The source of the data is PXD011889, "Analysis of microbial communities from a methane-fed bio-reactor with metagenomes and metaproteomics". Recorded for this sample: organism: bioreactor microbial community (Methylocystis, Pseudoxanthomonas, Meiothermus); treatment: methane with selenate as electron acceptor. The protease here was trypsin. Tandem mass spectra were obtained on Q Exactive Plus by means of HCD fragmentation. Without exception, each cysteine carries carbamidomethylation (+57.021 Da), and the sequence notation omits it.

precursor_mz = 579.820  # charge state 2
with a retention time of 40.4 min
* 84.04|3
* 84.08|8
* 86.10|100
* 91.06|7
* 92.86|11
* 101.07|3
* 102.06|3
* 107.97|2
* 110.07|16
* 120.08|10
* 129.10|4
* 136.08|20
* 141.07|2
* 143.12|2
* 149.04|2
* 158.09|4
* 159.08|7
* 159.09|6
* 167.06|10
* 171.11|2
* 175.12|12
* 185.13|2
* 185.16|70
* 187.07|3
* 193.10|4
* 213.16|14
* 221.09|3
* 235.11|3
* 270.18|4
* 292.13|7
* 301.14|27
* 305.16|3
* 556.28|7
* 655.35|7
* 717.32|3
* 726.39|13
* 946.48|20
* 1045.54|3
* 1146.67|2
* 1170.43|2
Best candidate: LVGYAVAYFR
Certainty: very strong
PTMs: none
Monoisotopic mass: 1157.6233 Da
Explained intensity: 72%
Cleavages seen: 7 of 9
Peaks accounted for:
86.10,immonium L/I
120.08,immonium F
136.08,immonium Y
143.12,int AV-28
158.09,y1-17
171.11,int AV
175.12,y1
185.16,a2
193.10,int GY-28
213.16,b2
221.09,int GY
235.11,int YA
270.18,b3
292.13,int GYA
305.16,y2-17
556.28,y4
655.35,y5
726.39,y6
946.48,y8
1045.54,y9